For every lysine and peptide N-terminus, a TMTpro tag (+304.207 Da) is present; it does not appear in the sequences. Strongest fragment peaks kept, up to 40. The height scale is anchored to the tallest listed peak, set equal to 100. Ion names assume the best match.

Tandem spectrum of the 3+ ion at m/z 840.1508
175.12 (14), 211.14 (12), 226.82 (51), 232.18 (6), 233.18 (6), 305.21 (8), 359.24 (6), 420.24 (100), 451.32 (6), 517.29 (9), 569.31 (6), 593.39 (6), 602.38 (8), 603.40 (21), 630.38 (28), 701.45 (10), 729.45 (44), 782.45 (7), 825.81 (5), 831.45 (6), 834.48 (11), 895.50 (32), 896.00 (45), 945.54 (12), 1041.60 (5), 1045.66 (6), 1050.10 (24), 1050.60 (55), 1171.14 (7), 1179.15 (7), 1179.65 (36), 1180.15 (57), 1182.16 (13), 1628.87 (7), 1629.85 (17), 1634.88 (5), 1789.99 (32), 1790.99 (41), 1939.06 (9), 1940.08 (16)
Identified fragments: y1 +R = 175.12 | y3 +AL = 359.24 | y8^2 = 603.40 | y11^2 +END = 782.45 | y13 +PE = 1789.99 | y13^2 = 895.50 | y16^2 +PLV = 1050.10 | b1 +D = 420.24 | b2 +P = 517.29 | b3 +L = 630.38 | b4 +V = 729.45 | y16-17^2 = 1041.60 | a3 = 602.38 | a4 = 701.45 | precursor-17^3 = 834.48 | int PL = 211.14 | tag ion = 305.21 | y13^2+i = 896.00 | y16^2+i = 1050.60 | y13+i = 1790.99
Assignment: DPLVPEENDKTTVIALR
Probability: 99%
Elemental formula: C99[13C]14H190N24[15N]4O35; Explained intensity: 64%; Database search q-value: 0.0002; Residues whose order the peaks leave open: P5-E6, E7-D9, K10-I14, A15-L16

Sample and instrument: Enzyme used for proteolysis: trypsin. The instrument used was Orbitrap Fusion Lumos.